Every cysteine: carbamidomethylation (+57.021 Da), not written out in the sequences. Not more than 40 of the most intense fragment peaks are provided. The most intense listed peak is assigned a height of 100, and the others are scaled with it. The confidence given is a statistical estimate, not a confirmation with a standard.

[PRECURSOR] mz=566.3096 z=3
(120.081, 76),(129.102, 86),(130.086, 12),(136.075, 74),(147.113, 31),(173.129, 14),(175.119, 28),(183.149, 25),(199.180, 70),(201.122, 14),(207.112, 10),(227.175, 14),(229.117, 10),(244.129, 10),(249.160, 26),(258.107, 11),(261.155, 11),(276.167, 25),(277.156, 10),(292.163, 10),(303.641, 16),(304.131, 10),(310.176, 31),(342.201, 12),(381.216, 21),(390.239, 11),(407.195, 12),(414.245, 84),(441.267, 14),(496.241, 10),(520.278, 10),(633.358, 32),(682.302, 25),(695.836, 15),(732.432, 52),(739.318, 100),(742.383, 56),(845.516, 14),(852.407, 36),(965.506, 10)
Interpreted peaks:
y1 +K 147.11
y2 +Y 310.18
y3 +A 381.22
y4 +D 496.24
y6 +DA 682.30
y7 +G 739.32
y8 +L 852.41
y9 +L 965.51
b2 +YK 292.16
b3 +D 407.20
b4 +I 520.28
b5 +L 633.36
b6 +V 732.43
b7 +L 845.52
y1-H2O 129.10
y1-NH3 130.09
int IL-CO 199.18
int DI-CO 201.12
int IL 227.18
int DI 229.12
int KD 244.13
int ADA 258.11
int DIL 342.20
Y immonium 136.08
Proposed peptide: YKDILVLLGDADAYK [99%]
Modified residues: none
Formula: C79H125N17O24
Theoretical neutral mass: 1695.9083 Da
Error: -0.8 ppm
Matched intensity: 62%
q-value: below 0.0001
Protein match: ATP-dependent helicase/deoxyribonuclease subunit B (rexB, Q8DT75)
Organism: Streptococcus mutans
Residues the ladder does not order: Y1-K2, D10-A11

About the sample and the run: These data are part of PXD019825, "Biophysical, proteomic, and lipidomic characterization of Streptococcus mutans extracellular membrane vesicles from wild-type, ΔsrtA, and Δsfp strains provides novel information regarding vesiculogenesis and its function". Material from Streptococcus mutans serotype C was analysed. Conditions of this sample: material: cytoplasmic membrane; medium: Terleckyj defined medium; genotype: sfp deletion. Peptides were produced with trypsin as the protease. MS used: Q Exactive HF.